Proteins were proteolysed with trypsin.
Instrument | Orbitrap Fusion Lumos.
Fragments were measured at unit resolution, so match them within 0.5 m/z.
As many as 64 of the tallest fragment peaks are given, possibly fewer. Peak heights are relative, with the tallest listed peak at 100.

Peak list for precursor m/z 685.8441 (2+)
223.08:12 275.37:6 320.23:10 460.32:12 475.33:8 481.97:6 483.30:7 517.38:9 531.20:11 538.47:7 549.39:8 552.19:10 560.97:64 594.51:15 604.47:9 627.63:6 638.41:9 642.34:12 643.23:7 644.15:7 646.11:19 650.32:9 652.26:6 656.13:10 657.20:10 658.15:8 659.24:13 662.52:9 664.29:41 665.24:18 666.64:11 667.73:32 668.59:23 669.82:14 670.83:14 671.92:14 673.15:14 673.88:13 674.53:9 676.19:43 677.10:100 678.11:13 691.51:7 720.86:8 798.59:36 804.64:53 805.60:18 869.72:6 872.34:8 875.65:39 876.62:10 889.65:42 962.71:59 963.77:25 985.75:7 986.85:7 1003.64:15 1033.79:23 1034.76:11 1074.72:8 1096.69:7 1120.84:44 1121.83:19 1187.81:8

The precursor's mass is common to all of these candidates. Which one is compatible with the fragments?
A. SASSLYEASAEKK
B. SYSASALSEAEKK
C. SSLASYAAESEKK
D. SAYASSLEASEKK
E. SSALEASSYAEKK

Answer: B, SYSASALSEAEKK. The b and y ions that match come to 4 for A, 14 for B, 4 for C, 5 for D and 6 for E.

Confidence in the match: very high
Fragment assignments: 275.37 is y2 | 320.23 is b3-H2O | 475.33 is y4 | 481.97 is y9^2 | 517.38 is y10^2 | 549.39 is b6-H2O | 560.97 is y11^2 | 604.47 is y5 | 662.52 is b7-H2O | 674.53 is y6-NH3 | 677.10 is precursor-H2O^2 | 691.51 is y6 | 804.64 is y7 | 805.60 is y7+i | 875.65 is y8 | 876.62 is y8+i | 962.71 is y9 | 963.77 is y9+i | 1033.79 is y10 | 1034.76 is y10+i | 1096.69 is b11 | 1120.84 is y11 | 1121.83 is y11+i